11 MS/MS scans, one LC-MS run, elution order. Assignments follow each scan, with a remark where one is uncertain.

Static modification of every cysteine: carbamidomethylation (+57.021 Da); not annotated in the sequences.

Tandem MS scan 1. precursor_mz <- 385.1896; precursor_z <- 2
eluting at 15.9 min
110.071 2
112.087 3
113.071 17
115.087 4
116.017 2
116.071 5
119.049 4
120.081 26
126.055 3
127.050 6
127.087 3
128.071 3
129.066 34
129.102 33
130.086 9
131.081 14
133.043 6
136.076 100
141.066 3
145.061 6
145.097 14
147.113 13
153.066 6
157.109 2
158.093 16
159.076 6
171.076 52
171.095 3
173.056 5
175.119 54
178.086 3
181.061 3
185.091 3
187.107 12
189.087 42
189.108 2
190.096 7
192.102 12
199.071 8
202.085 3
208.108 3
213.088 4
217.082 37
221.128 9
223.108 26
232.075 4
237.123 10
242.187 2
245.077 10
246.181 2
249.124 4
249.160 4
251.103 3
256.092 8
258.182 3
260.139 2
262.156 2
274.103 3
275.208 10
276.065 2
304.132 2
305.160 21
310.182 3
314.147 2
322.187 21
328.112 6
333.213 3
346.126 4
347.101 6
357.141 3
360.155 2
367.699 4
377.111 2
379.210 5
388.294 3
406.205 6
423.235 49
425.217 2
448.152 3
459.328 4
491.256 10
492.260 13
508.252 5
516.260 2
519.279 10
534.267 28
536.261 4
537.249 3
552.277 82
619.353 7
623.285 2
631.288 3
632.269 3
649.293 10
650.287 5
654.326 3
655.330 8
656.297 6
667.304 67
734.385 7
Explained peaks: -
Matches: no reliable match
Neutral mass: 768.365 Da

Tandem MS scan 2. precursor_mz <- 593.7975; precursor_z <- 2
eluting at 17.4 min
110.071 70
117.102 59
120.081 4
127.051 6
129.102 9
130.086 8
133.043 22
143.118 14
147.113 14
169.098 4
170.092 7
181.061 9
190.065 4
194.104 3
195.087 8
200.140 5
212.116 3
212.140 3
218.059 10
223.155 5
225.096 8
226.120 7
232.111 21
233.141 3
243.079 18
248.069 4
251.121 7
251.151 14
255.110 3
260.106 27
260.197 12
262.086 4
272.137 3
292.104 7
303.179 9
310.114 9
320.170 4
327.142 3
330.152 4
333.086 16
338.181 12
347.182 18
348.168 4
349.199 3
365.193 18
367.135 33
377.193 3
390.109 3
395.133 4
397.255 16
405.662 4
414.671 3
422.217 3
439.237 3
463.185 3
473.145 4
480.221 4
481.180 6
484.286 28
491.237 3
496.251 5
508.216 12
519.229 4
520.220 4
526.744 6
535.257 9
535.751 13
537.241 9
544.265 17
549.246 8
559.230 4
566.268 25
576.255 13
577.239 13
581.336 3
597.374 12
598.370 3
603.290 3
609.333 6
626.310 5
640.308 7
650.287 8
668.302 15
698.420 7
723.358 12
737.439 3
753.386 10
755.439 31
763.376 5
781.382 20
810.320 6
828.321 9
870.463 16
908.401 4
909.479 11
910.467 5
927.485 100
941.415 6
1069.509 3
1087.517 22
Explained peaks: {"147.113": "y1", "260.197": "y2", "397.255": "y3", "484.286": "y4", "597.374": "y5", "698.420": "y6", "755.439": "y7", "870.463": "y8", "927.485": "y9", "1087.517": "y10", "544.265": "y10 2+", "260.106": "b2", "129.102": "y1-H2O", "130.086": "y1-NH3", "737.439": "y7-H2O", "909.479": "y9-H2O", "910.467": "y9-NH3", "1069.509": "y10-H2O", "535.257": "y10-H2O 2+", "535.751": "y10-NH3 2+", "232.111": "a2", "190.065": "int. CG-CO", "218.059": "int. CG", "223.155": "int. HI-CO", "225.096": "int. SH", "251.151": "int. HI", "320.170": "int. ISH-H2O", "333.086": "int. CGN[Deamidated]", "338.181": "int. ISH", "390.109": "int. CGN[Deamidated]G", "110.071": "imm(H)", "133.043": "imm(C(cam))"}
Matches:
1. VCGN[Deamidated]GTISHIK (confidence 99%)
Modified residues: deamidation on N4
Chemical formula: C49H83N15O17S
Cleavages seen: 10 of 10
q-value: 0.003
Neutral mass: 1185.580 Da

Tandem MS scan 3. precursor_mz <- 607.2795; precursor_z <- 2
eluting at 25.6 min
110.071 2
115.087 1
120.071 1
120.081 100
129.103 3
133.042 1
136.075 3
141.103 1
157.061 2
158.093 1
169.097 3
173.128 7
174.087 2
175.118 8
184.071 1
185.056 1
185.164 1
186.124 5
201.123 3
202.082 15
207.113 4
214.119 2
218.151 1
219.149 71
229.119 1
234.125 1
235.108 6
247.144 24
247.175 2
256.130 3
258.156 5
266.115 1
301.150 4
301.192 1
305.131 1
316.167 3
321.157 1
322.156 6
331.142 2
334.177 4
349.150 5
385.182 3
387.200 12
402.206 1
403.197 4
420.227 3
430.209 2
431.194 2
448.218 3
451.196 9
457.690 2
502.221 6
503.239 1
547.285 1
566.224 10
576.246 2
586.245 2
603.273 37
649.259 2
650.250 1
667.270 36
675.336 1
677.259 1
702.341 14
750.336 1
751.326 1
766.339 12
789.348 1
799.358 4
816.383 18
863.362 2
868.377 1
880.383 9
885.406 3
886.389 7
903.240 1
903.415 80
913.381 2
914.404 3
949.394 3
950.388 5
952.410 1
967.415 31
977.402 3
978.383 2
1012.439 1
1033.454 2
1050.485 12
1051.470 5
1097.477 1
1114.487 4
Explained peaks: {"175.118": "y1", "322.156": "y2", "451.196": "y3", "566.224": "y4", "667.270": "y5", "766.339": "y6", "880.383": "y7", "967.415": "y8", "1114.487": "y9", "247.144": "b2", "334.177": "b3", "448.218": "b4", "547.285": "b5", "158.093": "y1-NH3", "258.156": "y2-CH4SO", "305.131": "y2-NH3", "387.200": "y3-CH4SO", "603.273": "y5-CH4SO", "649.259": "y5-H2O", "650.250": "y5-NH3", "702.341": "y6-CH4SO", "816.383": "y7-CH4SO", "863.362": "y7-NH3", "903.415": "y8-CH4SO", "950.388": "y8-NH3", "1050.485": "y9-CH4SO", "316.167": "b3-H2O", "430.209": "b4-H2O", "431.194": "b4-NH3", "219.149": "a2", "420.227": "a4", "173.128": "int. VT-CO", "174.087": "int. SN-CO", "184.071": "int. SN-H2O", "186.124": "int. NV-CO", "201.123": "int. VT", "202.082": "int. SN", "207.113": "int. FS-CO", "214.119": "int. NV", "235.108": "int. FS", "301.150": "int. SNV", "331.142": "int. FSN-H2O", "349.150": "int. FSN", "120.081": "imm(F)"}
Matches:
1. VFSNVTDEM[Oxidation]R (confidence 99%)
Modified residues: oxidation on M9
Chemical formula: C50H80N14O19S
Cleavages seen: 9 of 9
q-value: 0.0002
Neutral mass: 1212.544 Da

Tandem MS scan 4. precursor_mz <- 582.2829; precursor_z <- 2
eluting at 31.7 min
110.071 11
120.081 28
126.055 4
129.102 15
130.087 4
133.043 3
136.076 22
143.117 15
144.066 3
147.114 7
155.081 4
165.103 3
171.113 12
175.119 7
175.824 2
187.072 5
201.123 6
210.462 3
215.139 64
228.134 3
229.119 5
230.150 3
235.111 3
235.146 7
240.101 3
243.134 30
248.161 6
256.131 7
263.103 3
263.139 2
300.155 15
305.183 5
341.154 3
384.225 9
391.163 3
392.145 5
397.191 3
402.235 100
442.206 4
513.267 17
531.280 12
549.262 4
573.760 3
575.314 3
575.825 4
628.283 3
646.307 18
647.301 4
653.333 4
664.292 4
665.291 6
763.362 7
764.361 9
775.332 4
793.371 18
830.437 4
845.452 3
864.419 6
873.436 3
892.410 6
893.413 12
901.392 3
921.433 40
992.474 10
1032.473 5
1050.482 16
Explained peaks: {"147.114": "y1", "248.161": "y2", "305.183": "y3", "402.235": "y4", "531.280": "y5", "646.307": "y6", "793.371": "y7", "397.191": "y7 2+", "864.419": "y8", "921.433": "y9", "1050.482": "y10", "243.134": "b2", "300.155": "b3", "129.102": "y1-H2O", "130.087": "y1-NH3", "230.150": "y2-H2O", "384.225": "y4-H2O", "513.267": "y5-H2O", "1032.473": "y10-H2O", "215.139": "a2", "155.081": "int. PG", "187.072": "int. EG", "235.111": "int. FD-CO", "256.131": "int. PGT", "263.103": "int. FD", "391.163": "int. GAFD", "392.145": "int. FDE", "120.081": "imm(F)"}
Matches:
1. IEGAFDEPGTK (confidence 99%)
Modified residues: none
Chemical formula: C51H78N12O19
Cleavages seen: 10 of 10
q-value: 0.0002
Neutral mass: 1162.551 Da

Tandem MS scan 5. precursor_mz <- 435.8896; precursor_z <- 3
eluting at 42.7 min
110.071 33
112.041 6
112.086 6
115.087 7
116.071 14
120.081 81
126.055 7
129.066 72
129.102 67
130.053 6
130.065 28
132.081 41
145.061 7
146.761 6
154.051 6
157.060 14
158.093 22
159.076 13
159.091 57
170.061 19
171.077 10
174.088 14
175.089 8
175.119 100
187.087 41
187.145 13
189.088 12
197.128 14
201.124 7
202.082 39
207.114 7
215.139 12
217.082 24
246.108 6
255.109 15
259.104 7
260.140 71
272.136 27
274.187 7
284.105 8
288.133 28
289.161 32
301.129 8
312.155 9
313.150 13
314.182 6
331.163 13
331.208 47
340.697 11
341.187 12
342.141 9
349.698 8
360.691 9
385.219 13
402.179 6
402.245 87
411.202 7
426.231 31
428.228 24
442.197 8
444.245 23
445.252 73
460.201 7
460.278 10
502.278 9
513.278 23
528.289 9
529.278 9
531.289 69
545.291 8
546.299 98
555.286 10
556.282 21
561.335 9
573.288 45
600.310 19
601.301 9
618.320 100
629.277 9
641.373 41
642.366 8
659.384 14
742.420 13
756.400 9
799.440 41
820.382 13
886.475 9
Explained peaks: {"175.119": "y1", "274.187": "y2", "331.208": "y3", "445.252": "y4", "546.299": "y5", "659.384": "y6", "288.133": "b2", "402.179": "b3", "158.093": "y1-NH3", "314.182": "y3-NH3", "428.228": "y4-NH3", "528.289": "y5-H2O", "529.278": "y5-NH3", "641.373": "y6-H2O", "742.420": "y7-H2O", "799.440": "y8-H2O", "886.475": "y9-H2O", "260.140": "a2", "246.108": "int. SGT", "259.104": "int. NSG", "112.086": "imm(R-NH3)", "159.091": "imm(W)"}
Matches:
1. TWNSGTLTNGVR (confidence 99%)
Modified residues: none
Chemical formula: C55H88N18O19
Cleavages seen: 8 of 11
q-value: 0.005
Neutral mass: 1304.647 Da

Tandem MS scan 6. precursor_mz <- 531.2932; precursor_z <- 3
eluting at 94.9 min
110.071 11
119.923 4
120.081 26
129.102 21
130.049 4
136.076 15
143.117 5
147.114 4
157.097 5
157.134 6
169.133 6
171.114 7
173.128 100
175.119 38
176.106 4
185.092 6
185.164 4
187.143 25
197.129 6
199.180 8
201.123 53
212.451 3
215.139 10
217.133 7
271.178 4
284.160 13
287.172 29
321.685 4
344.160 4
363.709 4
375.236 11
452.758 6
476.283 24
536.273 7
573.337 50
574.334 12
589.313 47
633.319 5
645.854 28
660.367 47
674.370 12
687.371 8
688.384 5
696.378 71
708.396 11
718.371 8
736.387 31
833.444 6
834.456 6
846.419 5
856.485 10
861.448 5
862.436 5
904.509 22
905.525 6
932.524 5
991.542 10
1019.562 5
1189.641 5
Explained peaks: {"175.119": "y1", "375.236": "y3", "476.283": "y4", "573.337": "y5", "287.172": "y5 2+", "660.367": "y6", "856.485": "y8", "589.313": "y11 2+", "645.854": "y12 2+", "696.378": "y13 2+", "201.123": "b2", "736.387": "b7", "833.444": "b8", "271.178": "y2-NH3", "321.685": "y6-H2O 2+", "687.371": "y13-H2O 2+", "284.160": "b3-H2O", "718.371": "b7-H2O", "173.128": "a2", "143.117": "int. LG-CO", "157.097": "int. SP-CO", "169.133": "int. PV-CO", "171.114": "int. LG", "185.092": "int. SP", "187.143": "int. LT-CO", "197.129": "int. PV", "215.139": "int. LT"}
Matches:
1. SLTLGIEPVSPTSLR, carrying a sodium ion in place of a proton (+21.982 Da) at an undetermined site (confidence 90%)
Neutral mass: 1590.858 Da

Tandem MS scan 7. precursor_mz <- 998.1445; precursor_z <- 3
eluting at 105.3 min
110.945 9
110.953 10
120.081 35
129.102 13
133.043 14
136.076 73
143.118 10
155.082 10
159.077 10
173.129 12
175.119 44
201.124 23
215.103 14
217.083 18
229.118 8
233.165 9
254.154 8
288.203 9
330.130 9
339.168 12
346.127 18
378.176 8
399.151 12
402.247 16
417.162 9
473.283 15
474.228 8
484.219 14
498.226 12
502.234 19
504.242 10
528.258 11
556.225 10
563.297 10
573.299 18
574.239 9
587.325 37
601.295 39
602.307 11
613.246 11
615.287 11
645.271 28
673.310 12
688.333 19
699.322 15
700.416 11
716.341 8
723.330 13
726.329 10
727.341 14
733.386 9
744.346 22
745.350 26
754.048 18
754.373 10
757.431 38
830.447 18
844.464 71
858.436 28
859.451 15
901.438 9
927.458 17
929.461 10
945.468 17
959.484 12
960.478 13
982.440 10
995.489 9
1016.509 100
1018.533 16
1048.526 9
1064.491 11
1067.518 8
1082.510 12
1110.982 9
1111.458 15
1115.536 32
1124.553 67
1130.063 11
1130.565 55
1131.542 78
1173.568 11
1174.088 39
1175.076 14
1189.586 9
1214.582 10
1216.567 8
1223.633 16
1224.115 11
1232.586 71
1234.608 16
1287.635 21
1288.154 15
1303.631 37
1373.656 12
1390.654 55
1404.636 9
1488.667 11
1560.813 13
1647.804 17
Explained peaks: {"175.119": "y1", "288.203": "y2", "402.247": "y3", "473.283": "y4", "587.325": "y5", "700.416": "y6", "757.431": "y7", "844.464": "y8", "959.484": "y9", "1016.509": "y10", "1131.542": "y11", "1232.586": "y12", "1303.631": "y13", "1390.654": "y14", "1647.804": "y17", "1124.553": "y23 2+", "215.103": "b2", "673.310": "b6", "744.346": "b7", "1082.510": "b11", "1488.667": "b15", "1214.582": "y12-H2O", "1373.656": "y14-NH3", "1067.518": "y22-NH3 2+", "1115.536": "y23-H2O 2+", "726.329": "b7-H2O", "1064.491": "b11-H2O", "155.082": "int. PG", "159.077": "int. SA", "173.129": "int. LS-CO", "201.124": "int. LS", "217.083": "int. SE", "229.118": "int. N[Deamidated]L", "330.130": "int. EEA", "339.168": "int. PPGS", "346.127": "int. SEE", "417.162": "int. SEEA", "502.234": "int. PPGSY", "504.242": "int. PGSYV", "601.295": "int. PPGSYV", "136.076": "imm(Y)", "745.350": "b7 iso1"}
Matches:
1. VN[Deamidated]LSEEAPPGSYVSGISATDGDSGLNANLR via the M+1 peak (confidence 90%)
Modified residues: deamidation on N2
Chemical formula: C125H199N35O50
Cleavages seen: 20 of 29
Neutral mass: 2991.412 Da (M+1 peak)

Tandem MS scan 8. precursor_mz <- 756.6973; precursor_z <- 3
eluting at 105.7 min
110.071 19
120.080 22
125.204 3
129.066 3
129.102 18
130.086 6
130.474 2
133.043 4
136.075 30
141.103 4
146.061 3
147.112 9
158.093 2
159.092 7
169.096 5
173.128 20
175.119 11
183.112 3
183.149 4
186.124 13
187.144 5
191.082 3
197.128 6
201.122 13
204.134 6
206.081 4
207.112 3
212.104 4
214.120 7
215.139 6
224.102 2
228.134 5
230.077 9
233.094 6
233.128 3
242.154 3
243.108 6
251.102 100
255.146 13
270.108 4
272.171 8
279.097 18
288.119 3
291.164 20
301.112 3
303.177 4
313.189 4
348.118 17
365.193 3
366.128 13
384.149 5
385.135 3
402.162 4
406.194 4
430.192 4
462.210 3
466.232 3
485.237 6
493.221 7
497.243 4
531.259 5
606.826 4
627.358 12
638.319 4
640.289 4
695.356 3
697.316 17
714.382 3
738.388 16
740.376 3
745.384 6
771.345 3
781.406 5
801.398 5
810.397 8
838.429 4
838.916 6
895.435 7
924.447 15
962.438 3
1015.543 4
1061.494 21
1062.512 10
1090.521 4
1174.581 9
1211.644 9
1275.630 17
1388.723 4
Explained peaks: {"147.112": "y1", "204.134": "y2", "291.164": "y3", "406.194": "y4", "493.221": "y5", "640.289": "y6", "697.316": "y7", "810.397": "y8", "924.447": "y9", "1061.494": "y10", "531.259": "y10 2+", "1174.581": "y11", "1275.630": "y12", "638.319": "y12 2+", "1388.723": "y13", "745.384": "y14 2+", "838.429": "y16 2+", "895.435": "y17 2+", "279.097": "b2", "366.128": "b3", "129.102": "y1-H2O", "130.086": "y1-NH3", "186.124": "y2-H2O", "348.118": "b3-H2O", "251.102": "a2", "173.128": "int. SL-CO", "183.112": "int. SL-H2O", "187.144": "int. TI-CO", "197.128": "int. TI-H2O", "201.122": "int. SL", "215.139": "int. TI", "228.134": "int. LN", "230.077": "int. ND", "270.108": "int. DAT-H2O", "288.119": "int. DAT", "301.112": "int. NDA", "365.193": "int. LHN", "402.162": "int. NDAT", "430.192": "int. SLND", "110.071": "imm(H)", "120.080": "imm(F)", "136.075": "imm(Y)"}
Matches:
1. N[Deamidated]YSLNDATITLHNIGFSDSGK (confidence 90%)
Modified residues: deamidation on N1
Chemical formula: C98H150N26O36
Cleavages seen: 18 of 20
Neutral mass: 2267.070 Da

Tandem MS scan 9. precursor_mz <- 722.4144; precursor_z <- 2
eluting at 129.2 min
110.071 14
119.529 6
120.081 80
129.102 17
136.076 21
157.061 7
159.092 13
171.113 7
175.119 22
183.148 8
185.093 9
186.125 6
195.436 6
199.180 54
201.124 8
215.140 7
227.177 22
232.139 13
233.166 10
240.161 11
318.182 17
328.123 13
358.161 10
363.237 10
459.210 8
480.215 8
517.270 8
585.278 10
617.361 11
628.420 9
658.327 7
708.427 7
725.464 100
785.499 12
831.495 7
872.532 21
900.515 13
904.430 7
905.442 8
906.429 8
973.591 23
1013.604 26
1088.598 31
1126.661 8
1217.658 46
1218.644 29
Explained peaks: {"175.119": "y1", "628.420": "y6", "725.464": "y7", "363.237": "y7 2+", "872.532": "y8", "973.591": "y9", "1088.598": "y10", "1217.658": "y11", "227.177": "b2", "708.427": "y7-NH3", "199.180": "a2", "171.113": "int. GL", "358.161": "int. LED", "459.210": "int. LEDT", "120.081": "imm(F)"}
Matches:
1. LLEDTFPGLLGLR (confidence 99%)
Modified residues: none
Chemical formula: C67H110N16O19
Cleavages seen: 7 of 12
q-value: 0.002
Neutral mass: 1442.814 Da

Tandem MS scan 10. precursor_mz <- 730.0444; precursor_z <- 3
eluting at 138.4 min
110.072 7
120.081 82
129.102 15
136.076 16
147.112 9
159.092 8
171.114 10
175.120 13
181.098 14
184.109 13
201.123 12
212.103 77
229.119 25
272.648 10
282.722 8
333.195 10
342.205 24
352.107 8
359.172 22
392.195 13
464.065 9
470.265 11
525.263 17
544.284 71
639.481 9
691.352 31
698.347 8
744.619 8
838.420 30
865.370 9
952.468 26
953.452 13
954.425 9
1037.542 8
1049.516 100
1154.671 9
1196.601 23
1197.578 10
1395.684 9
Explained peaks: {"175.120": "y1", "544.284": "y5", "272.648": "y5 2+", "691.352": "y6", "838.420": "y7", "952.468": "y8", "1049.516": "y9", "525.263": "y9 2+", "1196.601": "y10", "229.119": "b2", "342.205": "b3", "201.123": "a2", "171.114": "int. IG", "184.109": "int. PN-CO", "212.103": "int. PN", "359.172": "int. FPN", "120.081": "imm(F)"}
Matches:
1. LDLIGAPNPTFPNFFPNSAR (confidence 90%)
Modified residues: none
Chemical formula: C102H150N26O28
Cleavages seen: 9 of 19
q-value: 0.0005
Neutral mass: 2187.111 Da

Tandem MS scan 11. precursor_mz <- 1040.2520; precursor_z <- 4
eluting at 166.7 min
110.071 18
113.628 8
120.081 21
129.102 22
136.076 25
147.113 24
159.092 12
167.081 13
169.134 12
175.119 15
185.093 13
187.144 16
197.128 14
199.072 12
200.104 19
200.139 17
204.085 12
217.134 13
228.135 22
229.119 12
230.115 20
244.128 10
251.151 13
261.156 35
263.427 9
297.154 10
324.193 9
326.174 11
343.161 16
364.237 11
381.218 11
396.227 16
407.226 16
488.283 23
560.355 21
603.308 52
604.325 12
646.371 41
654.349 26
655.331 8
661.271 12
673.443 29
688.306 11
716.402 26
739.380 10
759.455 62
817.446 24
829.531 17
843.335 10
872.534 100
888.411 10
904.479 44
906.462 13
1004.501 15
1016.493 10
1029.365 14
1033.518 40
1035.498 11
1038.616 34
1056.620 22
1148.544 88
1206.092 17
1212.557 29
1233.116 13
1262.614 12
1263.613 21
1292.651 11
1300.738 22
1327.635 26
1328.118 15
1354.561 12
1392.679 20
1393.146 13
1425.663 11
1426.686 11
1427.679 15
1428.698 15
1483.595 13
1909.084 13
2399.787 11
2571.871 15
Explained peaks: {"147.113": "y1", "261.156": "y2", "488.283": "y4", "603.308": "y5", "716.402": "y6", "817.446": "y7", "904.479": "y8", "1033.518": "y9", "1148.544": "y10", "200.104": "b2", "297.154": "b3", "396.227": "b4", "646.371": "b6", "759.455": "b7", "872.534": "b8", "1056.620": "b10", "1300.738": "b12", "1206.092": "b21 2+", "1327.635": "b23 2+", "129.102": "y1-H2O", "244.128": "y2-NH3", "1016.493": "y9-NH3", "1038.616": "b10-H2O", "167.081": "int. PS-H2O", "169.134": "int. VP-CO", "185.093": "int. PS", "197.128": "int. VP", "200.139": "int. NL-CO", "228.135": "int. NL", "229.119": "int. EV", "251.151": "int. LH", "326.174": "int. PEV", "343.161": "int. NLD", "364.237": "int. LHL", "560.355": "int. PVLHL", "673.443": "int. PVLHLI", "110.071": "imm(H)", "120.081": "imm(F)", "159.092": "imm(W)"}
Matches:
1. [Carbamyl]-GVPVLHLIPSPFPEVWHTMDDNEENLDESTIDNLNK (confidence 85%)
Modified residues: carbamylation on the N-terminus
Chemical formula: C183H277N47O62S
Cleavages seen: 19 of 35
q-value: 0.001
Neutral mass: 4156.979 Da

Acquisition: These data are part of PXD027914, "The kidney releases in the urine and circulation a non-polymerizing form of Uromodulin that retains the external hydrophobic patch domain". Material from Homo sapiens was analysed. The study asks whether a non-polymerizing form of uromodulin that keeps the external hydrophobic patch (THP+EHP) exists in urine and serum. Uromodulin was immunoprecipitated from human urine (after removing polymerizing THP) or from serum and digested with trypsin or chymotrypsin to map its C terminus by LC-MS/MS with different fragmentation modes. Sample details: material: urine; method: Orbitrap Exploris 480, FAIMS 3 compensation voltages, 180 min gradient. The protein sample was treated with trypsin for digestion. Fragmented using HCD.